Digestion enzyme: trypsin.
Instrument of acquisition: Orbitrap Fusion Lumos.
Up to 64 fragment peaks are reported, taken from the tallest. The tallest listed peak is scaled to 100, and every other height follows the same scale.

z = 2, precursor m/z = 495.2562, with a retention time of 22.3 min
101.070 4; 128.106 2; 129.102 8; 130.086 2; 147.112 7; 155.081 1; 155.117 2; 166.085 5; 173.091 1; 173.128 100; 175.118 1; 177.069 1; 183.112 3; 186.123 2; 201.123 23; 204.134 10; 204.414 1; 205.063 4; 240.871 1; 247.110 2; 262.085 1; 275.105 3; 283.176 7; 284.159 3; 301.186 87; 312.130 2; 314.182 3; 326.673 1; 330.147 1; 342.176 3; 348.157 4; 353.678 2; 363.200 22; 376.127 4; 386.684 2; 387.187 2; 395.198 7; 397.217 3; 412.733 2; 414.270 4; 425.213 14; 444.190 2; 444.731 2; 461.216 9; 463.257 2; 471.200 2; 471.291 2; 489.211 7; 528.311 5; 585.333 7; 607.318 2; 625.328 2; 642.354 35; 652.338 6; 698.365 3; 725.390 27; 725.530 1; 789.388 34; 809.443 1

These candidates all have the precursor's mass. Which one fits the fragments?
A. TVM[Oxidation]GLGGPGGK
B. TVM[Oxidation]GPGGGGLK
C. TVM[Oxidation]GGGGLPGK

(C)
A count of matched b and y ions gives 9 for A, 8 for B and 13 for C.

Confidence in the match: very strong
Assigned peaks: y1-H2O = 129.10 | y1-NH3 = 130.09 | y1 = 147.11 | internal-PG = 155.08 | a2 = 173.13 | internal-M[Oxidation]G-CO = 177.07 | b2-H2O = 183.11 | y2-H2O = 186.12 | b2 = 201.12 | y2 = 204.13 | internal-M[Oxidation]G = 205.06 | internal-VM[Oxidation] = 247.11 | internal-M[Oxidation]GG = 262.09 | y3-H2O = 283.18 | y3-NH3 = 284.16 | y3 = 301.19 | b3-H2O = 330.15 | b3 = 348.16 | y9-CH4SO^2+ = 363.20 | y9-NH3^2+ = 386.68 | y9^2+ = 395.20 | y10-CH4SO^2+ = 412.73 | y4 = 414.27 | b5-H2O = 444.19 | y10^2+ = 444.73 | precursor-CH4SO^2+ = 463.26 | y5 = 471.29 | y6 = 528.31 | y7 = 585.33 | y8-NH3 = 625.33 | y8 = 642.35 | y9-CH4SO = 725.39 | y9 = 789.39